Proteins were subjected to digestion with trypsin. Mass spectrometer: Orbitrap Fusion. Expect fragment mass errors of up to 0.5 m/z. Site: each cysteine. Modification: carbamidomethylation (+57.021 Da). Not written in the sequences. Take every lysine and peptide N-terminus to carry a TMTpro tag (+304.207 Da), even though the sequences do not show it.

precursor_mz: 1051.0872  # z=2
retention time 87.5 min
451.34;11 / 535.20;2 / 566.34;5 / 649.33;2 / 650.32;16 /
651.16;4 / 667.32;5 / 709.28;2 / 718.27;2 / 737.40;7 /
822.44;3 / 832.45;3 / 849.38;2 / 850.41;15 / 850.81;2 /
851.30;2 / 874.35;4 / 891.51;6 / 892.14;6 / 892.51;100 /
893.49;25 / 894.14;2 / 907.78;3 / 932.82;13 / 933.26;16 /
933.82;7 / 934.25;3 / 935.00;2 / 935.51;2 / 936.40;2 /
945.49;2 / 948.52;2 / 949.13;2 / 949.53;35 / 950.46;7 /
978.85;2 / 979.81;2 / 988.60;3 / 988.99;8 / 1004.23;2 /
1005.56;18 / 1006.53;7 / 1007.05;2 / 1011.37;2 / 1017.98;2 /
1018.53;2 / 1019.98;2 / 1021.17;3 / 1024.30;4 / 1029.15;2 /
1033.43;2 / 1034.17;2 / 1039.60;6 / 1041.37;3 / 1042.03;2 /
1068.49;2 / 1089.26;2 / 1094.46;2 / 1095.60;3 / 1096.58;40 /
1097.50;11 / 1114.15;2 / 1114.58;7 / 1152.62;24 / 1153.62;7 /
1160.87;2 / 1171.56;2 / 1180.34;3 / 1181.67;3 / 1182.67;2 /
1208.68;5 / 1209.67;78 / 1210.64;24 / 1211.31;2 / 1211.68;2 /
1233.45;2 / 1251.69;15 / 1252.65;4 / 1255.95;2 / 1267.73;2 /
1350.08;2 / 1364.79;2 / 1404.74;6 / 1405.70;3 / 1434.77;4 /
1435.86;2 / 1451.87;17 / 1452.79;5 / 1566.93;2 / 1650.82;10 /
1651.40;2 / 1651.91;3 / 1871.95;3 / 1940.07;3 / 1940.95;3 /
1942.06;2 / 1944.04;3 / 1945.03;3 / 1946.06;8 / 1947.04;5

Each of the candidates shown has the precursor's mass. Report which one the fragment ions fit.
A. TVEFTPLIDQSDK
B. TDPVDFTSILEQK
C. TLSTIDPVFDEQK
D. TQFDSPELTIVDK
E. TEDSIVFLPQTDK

E, TEDSIVFLPQTDK. Tally of matched b and y ions: 4 for A, 6 for B, 4 for C, 3 for D and 19 for E.

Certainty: 0.99
What each peak is: 451.34 y1; 566.34 y2; 667.32 y3; 892.51 y5; 1005.56 y6; 1152.62 y7; 1251.69 y8; 1364.79 y9; 1451.87 y10; 1566.93 y11; 650.32 b3; 737.40 b4; 850.41 b5; 949.53 b6; 1096.58 b7; 1209.67 b8; 1650.82 b12; 988.60 y6-NH3; 832.45 b5-H2O; 822.44 a5; 1181.67 a8; 1042.03 precursor-H2O²⁺; 651.16 b3 isotope; 893.49 y5 isotope; 950.46 b6 isotope; 1006.53 y6 isotope; 1097.50 b7 isotope; 1153.62 y7 isotope; 1210.64 b8 isotope; 1252.65 y8 isotope; 1452.79 y10 isotope